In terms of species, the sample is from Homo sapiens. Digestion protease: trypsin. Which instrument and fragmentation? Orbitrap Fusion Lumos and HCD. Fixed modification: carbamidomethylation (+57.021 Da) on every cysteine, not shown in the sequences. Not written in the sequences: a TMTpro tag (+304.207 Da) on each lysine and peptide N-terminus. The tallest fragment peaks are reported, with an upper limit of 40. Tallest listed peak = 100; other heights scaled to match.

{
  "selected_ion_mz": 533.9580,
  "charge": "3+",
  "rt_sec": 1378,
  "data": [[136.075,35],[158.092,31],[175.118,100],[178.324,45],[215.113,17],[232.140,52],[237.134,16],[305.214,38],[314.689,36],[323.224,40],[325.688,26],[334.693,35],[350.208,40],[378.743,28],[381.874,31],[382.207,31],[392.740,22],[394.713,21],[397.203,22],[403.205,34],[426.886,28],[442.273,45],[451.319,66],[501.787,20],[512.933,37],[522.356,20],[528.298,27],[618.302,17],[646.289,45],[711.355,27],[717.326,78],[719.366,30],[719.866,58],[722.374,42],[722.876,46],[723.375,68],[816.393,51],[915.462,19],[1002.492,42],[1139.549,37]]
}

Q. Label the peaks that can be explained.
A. 175.118 y1 +R, 232.140 y2 +G, 646.289 y8, 717.326 y9 +A, 816.393 y10 +V, 915.462 y11 +V, 1002.492 y12 +S, 1139.549 y13 +H, 392.740 b4^2, 442.273 b5^2 +V, 158.092 y1-17, 215.113 y2-17, 334.693 b3-17^2, 305.214 whole tag

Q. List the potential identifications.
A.
* RHSVVAGGGGGEGR [0.99]

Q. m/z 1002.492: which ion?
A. You are looking at y12 at m/z 1002.492, which corresponds to the last 12 residues (SVVAGGGGGEGR), charge 1+.

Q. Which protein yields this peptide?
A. La-related protein 1 (LARP1, Q6PKG0), residues 1038 to 1051.

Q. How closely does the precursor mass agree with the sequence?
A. By calculation the m/z is 533.9593, which means an error of -2.5 ppm.